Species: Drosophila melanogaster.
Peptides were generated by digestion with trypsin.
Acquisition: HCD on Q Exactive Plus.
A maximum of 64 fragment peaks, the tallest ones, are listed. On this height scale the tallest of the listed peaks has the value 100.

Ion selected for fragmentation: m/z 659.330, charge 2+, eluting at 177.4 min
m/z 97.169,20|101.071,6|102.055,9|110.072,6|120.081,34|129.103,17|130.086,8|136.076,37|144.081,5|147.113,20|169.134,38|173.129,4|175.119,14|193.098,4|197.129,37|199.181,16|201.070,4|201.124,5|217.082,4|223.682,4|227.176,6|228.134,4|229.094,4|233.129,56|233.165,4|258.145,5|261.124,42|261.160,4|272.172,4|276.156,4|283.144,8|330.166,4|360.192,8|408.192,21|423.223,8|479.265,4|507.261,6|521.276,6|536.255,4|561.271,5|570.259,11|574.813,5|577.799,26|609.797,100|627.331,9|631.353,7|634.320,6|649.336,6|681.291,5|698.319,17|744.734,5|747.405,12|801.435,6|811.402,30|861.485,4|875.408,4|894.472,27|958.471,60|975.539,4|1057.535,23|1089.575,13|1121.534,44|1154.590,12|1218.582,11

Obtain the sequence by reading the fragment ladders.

Neutral precursor mass: 1316.645 Da, from m/z 659.330 at charge 2+.

y ions read from the C-terminal end; the starting point is water plus a proton (19.018):
y1 147.113: +128.095 = K
y2 276.156: +129.043 = E
y3 423.223: +147.067 = F
y4 570.259: +147.036 = M(+15.99)
y5 698.319: +128.060 = Q
y6 811.402: +113.083 = L/I
y7 958.471: +147.069 = F
y8 1121.534: +163.063 = Y
y9 1218.582: +97.048 = P
Whole peptide (MH+) minus the last y ion: 99.07 = V

b ions: N-terminus first, starting mass one proton (1.007):
b2 197.129: +196.122 = a gap that could be P + V
b3 360.192: +163.063 = Y
b4 507.261: +147.069 = F

The match is VPYFLQM(+15.99)FEK (calculated mass 1316.647 Da). Telling L from I takes more than these masses.

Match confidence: firm, 99%
Ions assigned:
101.071  imm(Q)
102.055  imm(E)
120.081  imm(F)
129.103  y1-H2O
130.086  y1-NH3
136.076  imm(Y)
147.113  y1
169.134  a2
197.129  b2
233.129  internal PY-CO
233.165  internal FL-CO
258.145  y2-H2O
261.124  internal PY
261.160  internal FL
276.156  y2
360.192  b3
408.192  internal PYF
423.223  y3
479.265  a4
507.261  b4
521.276  internal PYFL
536.255  internal FLQM(+15.99)
561.271  y8^2
570.259  y4
577.799  y9-CH4SO^2
609.797  y9^2
627.331  p-CH4SO^2
634.320  y5-CH4SO
649.336  internal PYFLQ
681.291  y5-NH3
698.319  y5
747.405  y6-CH4SO
811.402  y6
894.472  y7-CH4SO
958.471  y7
1057.535  y8-CH4SO
1121.534  y8
1154.590  y9-CH4SO
1218.582  y9